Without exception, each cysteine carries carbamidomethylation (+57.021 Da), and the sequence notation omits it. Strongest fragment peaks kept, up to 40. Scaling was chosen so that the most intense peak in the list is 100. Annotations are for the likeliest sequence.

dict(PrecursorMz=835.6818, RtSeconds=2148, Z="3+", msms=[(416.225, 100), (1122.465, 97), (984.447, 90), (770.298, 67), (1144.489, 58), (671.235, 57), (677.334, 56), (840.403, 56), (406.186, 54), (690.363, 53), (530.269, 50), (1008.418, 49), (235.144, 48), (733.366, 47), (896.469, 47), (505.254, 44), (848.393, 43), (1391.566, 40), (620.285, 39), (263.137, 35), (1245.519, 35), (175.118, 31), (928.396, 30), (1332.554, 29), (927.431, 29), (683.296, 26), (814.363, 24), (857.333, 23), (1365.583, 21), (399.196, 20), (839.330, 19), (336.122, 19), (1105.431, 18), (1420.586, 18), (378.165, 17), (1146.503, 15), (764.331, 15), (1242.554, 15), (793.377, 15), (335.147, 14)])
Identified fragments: 175.12 (y1 +R), 416.23 (y4 +PGS), 530.27 (y5 +N), 677.33 (y6 +F), 840.40 (y7 +Y), 927.43 (y8 +S), 984.45 (y9 +G), 1144.49 (y10 +C), 1245.52 (y11 +T), 1332.55 (y12 +S), 671.24 (b6), 336.12 (b6++), 770.30 (b7 +V), 857.33 (b8 +S), 1122.47 (b22++), 399.20 (y4-NH3), 839.33 (b8-H2O)
Shortlist:
1. HMCGNAVSAGTSSTCGSYFNPGSR | 99%
Chemical formula: C100H153N33O37S3
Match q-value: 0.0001
Measured neutral mass: 2504.024 Da
Cleavage: one end was not made by the enzyme

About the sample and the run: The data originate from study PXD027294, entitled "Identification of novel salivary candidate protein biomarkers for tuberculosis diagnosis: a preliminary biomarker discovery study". Taxon: Homo sapiens. Conditions of this sample: material: saliva. Digest: trypsin. Acquisition: HCD on Q Exactive.